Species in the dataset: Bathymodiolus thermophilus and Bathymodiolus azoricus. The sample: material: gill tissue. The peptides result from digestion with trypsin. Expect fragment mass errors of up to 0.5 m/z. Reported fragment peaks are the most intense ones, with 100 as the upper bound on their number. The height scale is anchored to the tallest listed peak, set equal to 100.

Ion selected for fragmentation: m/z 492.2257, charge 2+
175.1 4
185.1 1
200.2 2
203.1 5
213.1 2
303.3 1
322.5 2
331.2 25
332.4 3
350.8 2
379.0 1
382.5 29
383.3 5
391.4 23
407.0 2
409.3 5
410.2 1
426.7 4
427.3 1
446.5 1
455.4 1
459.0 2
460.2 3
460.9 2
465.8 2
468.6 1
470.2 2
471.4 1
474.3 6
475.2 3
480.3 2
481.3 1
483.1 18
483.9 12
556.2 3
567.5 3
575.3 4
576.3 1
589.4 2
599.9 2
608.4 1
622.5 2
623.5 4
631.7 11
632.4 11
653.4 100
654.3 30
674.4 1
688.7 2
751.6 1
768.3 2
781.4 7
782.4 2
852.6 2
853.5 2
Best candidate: MAQPFSM[+15.9949]R
Match probability: 0.99
Modifications: oxidation on M7
Formula: C41H66N12O12S2
Error: +0.4 ppm
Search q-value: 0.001
Ions assigned: y3+ 409.3 | y4+ 556.2 | y5+ 653.4 | y6++ 391.4 | y7++ 426.7 | b2+ 203.1 | b3+ 331.2 | b5+ 575.3 | p-H2O++ 483.1 | b5+ 13C 576.3 | y5+ 13C 654.3